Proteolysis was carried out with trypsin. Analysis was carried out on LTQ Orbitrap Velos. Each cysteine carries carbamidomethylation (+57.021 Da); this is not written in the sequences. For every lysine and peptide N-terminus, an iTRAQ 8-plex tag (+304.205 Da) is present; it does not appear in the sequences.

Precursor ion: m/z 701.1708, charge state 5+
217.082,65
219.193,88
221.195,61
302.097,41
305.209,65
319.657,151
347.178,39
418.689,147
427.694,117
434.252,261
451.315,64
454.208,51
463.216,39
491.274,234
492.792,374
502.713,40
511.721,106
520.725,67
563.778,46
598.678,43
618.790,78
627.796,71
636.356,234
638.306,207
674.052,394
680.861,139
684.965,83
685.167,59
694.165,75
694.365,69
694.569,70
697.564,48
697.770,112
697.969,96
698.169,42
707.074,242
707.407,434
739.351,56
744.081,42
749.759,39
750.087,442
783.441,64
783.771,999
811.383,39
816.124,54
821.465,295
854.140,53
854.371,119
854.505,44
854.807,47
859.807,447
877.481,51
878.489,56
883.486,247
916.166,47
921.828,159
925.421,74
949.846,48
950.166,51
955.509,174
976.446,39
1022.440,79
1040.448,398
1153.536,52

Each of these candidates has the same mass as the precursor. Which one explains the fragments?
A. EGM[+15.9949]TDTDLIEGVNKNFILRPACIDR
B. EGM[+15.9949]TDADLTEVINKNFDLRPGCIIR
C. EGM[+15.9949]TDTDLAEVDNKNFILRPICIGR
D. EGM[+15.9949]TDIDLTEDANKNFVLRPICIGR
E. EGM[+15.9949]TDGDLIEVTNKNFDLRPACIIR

B

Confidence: firm
Ion assignments: 492.792 y(8)++ | 680.861 y(11)++ | 636.356 y(13)+++ | 674.052 y(14)+++ | 707.074 y(15)+++ | 750.087 y(16)+++ | 783.771 y(17)+++ | 821.465 y(18)+++ | 859.807 y(19)+++ | 883.486 y(20)+++ | 921.828 y(21)+++ | 955.509 y(22)+++ | 434.252 b(1) | 491.274 b(2) | 638.306 b(3) | 739.351 b(4) | 925.421 b(6) | 1040.448 b(7) | 1153.536 b(8) | 976.446 b(7)-CH4SO | 1022.440 b(7)-H2O | 697.564 p-H2O^5 | 697.770 p-NH3^5 | 217.082 internal-TD | 302.097 internal-DAD | 305.209 whole tag | 697.969 p-NH3^5 iso1 | 698.169 p-NH3^5 iso2 | 707.407 y(15)+++ iso1